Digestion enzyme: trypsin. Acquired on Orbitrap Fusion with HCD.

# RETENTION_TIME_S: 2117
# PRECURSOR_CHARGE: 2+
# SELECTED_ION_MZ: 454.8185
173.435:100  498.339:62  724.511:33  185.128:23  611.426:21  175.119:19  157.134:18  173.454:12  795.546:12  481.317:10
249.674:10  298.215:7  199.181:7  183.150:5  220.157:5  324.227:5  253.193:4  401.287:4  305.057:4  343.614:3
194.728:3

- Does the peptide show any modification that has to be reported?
  None.

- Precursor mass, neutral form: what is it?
  It is 907.622 Da, since (m/z − 1.00728) × 2 gives that value.

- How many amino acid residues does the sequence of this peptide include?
  A total of 8 residues.

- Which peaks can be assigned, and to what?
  [(175.119, "y1 +R"), (401.287, "y3 +IL"), (498.339, "y4 +P"), (249.674, "y4 2+"), (611.426, "y5 +I"), (724.511, "y6 +I"), (795.546, "y7 +A"), (185.128, "b2 +LA"), (298.215, "b3 +I"), (481.317, "y4-NH3"), (157.134, "a2"), (324.227, "IIP internal")]

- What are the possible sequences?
  LAIIPILR
Est. probability: 99%
Also possible: nothing close